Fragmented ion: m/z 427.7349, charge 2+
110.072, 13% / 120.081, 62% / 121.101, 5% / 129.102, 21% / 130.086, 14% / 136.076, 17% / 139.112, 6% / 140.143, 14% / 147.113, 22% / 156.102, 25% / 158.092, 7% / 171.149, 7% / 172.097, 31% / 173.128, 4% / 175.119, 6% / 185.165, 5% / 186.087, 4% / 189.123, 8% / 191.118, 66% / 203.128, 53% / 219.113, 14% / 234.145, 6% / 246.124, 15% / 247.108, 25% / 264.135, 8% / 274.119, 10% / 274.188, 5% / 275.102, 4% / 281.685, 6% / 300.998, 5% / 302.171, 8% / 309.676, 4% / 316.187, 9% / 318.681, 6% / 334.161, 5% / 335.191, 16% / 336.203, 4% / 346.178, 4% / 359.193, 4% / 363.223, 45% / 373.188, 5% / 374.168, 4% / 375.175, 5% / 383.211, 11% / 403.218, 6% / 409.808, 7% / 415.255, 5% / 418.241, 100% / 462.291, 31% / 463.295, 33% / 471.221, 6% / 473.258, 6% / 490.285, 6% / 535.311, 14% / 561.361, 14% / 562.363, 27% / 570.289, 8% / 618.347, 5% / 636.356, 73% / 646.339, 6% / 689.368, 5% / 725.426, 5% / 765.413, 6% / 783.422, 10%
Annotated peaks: y1 147.11; y2 234.15; y3 335.19; y4 535.31; y5 636.36; y5 2+ 318.68; y6 783.42; b2 219.11; y1-H2O 129.10; y1-NH3 130.09; y5-H2O 618.35; y5-H2O 2+ 309.68; y6-H2O 765.41; y6-H2O 2+ 383.21; a2 191.12; int(TK(lac)T) 403.22; imm F 120.08
Candidates:
1. AFTK(lac)TSK 90%
Modified residues: lactylation on K4
Theoretical neutral mass: 853.4545 Da
Bonds covered: 6 of 6
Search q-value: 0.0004
Neutral mass: 853.455 Da
Residues the ladder does not order: none

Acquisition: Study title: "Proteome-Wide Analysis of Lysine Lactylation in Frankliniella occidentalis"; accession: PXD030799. The sample originates from Frankliniella sp. BIOUG14947-G11. The sample: material: whole insect; extract: anti-lactyllysine immunoaffinity enrichment. For digestion, trypsin was used. Fragmentation was carried out by HCD, with Q Exactive HF as the instrument.